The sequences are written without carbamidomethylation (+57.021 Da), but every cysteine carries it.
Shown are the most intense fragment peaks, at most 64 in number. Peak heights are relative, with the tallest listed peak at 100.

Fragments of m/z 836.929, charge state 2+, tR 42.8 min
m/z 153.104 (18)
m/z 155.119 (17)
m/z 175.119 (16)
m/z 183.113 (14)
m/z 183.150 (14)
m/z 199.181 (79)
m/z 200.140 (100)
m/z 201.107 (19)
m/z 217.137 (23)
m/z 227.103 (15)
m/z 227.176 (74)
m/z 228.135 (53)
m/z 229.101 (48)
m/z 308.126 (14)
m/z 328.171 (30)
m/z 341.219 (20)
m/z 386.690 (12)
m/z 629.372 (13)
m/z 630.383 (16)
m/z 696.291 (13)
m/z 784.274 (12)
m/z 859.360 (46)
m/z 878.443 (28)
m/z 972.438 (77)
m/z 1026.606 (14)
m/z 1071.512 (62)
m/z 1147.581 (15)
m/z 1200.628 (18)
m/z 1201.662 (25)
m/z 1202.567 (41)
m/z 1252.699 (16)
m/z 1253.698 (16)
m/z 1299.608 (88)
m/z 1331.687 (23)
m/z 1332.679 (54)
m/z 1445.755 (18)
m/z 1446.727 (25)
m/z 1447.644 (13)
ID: LLFPMVLYNDEYR
Certainty: high
Competing matches: none close
Modifications: none | Molecular formula: C79H117N17O21S | Explained intensity: 46% | Observed mass: 1671.843 Da | Residues whose order the peaks leave open: P4-M5, N9-Y12
Annotation: y1 175.12 | a2 199.18 | internal PM-28 201.11 | b2 227.18 | internal PM 229.10 | internal PMV 328.17 | y5 696.29 | y6 859.36 | y7 972.44 | y8 1071.51 | y10 1299.61

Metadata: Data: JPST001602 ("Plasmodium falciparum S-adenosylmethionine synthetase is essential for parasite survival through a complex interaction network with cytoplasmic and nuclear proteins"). Experimental condition: organism: Plasmodium falciparum; strain: NF54; extract: streptavidin pull-down of biotinylated proteins; method: nanoLC-MS/MS Orbitrap Exploris 480 DDA positive mode. The enzyme used for digestion was trypsin. Acquired with HCD fragmentation.